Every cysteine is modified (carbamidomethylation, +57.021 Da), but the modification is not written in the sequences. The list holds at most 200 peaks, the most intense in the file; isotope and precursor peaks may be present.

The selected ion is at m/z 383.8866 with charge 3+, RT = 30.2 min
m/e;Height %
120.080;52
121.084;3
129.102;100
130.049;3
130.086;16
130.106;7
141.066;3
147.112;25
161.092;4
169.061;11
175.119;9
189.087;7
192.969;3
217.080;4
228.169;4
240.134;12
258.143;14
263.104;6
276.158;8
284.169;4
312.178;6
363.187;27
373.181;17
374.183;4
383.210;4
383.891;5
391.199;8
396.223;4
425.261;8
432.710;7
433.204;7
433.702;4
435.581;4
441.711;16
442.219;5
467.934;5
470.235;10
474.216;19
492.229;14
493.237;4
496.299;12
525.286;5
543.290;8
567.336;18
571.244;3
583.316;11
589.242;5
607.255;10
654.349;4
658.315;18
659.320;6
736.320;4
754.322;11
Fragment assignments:
y1	175.119
y5^2+	284.169
y2	312.178
b3	373.181
b3 iso1	374.183
y3	425.261
b4	470.235
y4	496.299
y5	567.336
b5	583.316
b6	654.349
Match: RSEPLAALHR
Confidence: 0.99
PTMs: none
Theoretical neutral mass: 1148.6414 Da
Precursor error: -3.0 ppm
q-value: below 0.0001
Neutral mass: 1148.638 Da

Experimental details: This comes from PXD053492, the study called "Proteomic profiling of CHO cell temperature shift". The sample comes from Cricetulus griseus. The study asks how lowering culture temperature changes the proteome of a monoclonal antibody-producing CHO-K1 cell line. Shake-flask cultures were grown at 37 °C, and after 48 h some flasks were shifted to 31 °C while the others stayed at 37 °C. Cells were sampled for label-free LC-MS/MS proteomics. Sample details: strain: CHO-K1 (monoclonal antibody producing); material: cells; medium: SFM-II; treatment: temperature shift to 31 °C. The peptides come from proteins digested with trypsin. Spectra were recorded on Orbitrap Eclipse using HCD fragmentation.